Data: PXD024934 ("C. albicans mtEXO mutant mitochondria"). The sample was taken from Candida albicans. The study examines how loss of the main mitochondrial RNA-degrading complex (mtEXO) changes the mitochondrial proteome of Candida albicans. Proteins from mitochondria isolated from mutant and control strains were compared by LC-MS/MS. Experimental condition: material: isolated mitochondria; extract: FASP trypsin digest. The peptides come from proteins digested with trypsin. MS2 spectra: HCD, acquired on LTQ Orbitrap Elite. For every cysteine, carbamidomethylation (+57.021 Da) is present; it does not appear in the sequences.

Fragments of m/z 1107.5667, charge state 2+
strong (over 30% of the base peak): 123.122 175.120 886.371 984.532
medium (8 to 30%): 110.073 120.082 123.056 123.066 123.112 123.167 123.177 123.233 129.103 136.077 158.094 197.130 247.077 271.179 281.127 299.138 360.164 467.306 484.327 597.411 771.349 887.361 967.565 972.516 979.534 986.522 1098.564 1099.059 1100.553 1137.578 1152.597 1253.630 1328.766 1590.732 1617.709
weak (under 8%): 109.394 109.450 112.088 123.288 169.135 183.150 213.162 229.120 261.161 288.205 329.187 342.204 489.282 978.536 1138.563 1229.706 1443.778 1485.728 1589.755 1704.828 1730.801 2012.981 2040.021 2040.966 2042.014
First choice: MDILFEDVYVPGSEIPVLR and a sodium ion in place of a proton (+21.982 Da), position not fixed by the fragments
Estimated probability: 0.90
Organism: Candida albicans
Ions assigned:
* 112.09 = Imm-R-17
* 120.08 = Imm-F
* 136.08 = Imm-Y
* 158.09 = y1-17
* 169.14 = VP-28 internal
* 175.12 = y1
* 197.13 = VP internal
* 213.16 = VL internal
* 229.12 = DI internal
* 247.08 = b2
* 261.16 = LF internal
* 271.18 = y2-17
* 288.21 = y2
* 342.20 = DIL internal
* 360.16 = b3
* 467.31 = y4-17
* 484.33 = y4
* 597.41 = y5
* 771.35 = b6
* 886.37 = b7
* 967.57 = y9
* 984.53 = y17(2+)
* 1098.56 = prec-18(2+)
* 1099.06 = prec-17(2+)
* 1229.71 = y11
* 1328.77 = y12
* 1443.78 = y13
* 1617.71 = b14
* 1730.80 = b15
* 2040.02 = b18